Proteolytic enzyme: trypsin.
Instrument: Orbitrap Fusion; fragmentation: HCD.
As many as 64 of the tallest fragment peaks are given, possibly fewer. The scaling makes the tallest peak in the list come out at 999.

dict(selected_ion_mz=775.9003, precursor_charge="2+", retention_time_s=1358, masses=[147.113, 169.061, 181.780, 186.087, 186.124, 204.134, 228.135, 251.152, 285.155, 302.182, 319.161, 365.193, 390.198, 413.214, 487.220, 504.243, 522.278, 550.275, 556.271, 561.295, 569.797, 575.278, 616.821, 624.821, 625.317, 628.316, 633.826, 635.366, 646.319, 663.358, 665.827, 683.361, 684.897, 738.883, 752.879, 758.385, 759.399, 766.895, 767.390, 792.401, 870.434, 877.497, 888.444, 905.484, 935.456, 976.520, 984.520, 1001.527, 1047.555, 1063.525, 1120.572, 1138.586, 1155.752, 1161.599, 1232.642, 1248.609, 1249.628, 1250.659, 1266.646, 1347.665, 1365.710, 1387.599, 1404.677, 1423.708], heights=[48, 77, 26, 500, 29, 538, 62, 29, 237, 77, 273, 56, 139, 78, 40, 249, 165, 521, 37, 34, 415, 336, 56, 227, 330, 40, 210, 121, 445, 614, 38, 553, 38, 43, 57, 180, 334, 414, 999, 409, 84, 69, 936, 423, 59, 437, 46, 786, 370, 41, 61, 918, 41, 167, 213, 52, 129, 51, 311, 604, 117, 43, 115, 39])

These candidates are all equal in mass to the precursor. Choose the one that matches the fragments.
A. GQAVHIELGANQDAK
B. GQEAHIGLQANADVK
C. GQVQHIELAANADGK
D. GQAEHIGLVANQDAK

C fits best.

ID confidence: 0.99
Peak labels:
m/z 147.113: y1
m/z 169.061: b2-17
m/z 186.087: b2
m/z 186.124: y2-18
m/z 204.134: y2
m/z 228.135: int(QV)
m/z 251.152: int(HI)
m/z 285.155: b3
m/z 319.161: y3
m/z 365.193: int(VQH)
m/z 390.198: y4
m/z 413.214: b4
m/z 487.220: y5-17
m/z 504.243: y5
m/z 522.278: a5
m/z 550.275: b5
m/z 569.797: y11(2+)
m/z 575.278: y6
m/z 616.821: b12(2+)
m/z 624.821: y12-18(2+)
m/z 625.317: y12-17(2+)
m/z 633.826: y12(2+)
m/z 635.366: a6
m/z 646.319: y7
m/z 663.358: b6
m/z 665.827: b13-17(2+)
m/z 683.361: y13(2+)
m/z 738.883: y14-17(2+)
m/z 759.399: y8
m/z 766.895: p-18(2+)
m/z 767.390: p-17(2+)
m/z 792.401: b7
m/z 870.434: y9-18
m/z 888.444: y9
m/z 905.484: b8
m/z 976.520: b9
m/z 1001.527: y10
m/z 1047.555: b10
m/z 1120.572: y11-18
m/z 1138.586: y11
m/z 1161.599: b11
m/z 1232.642: b12
m/z 1249.628: y12-17
m/z 1266.646: y12
m/z 1347.665: b13
m/z 1365.710: y13
m/z 1404.677: b14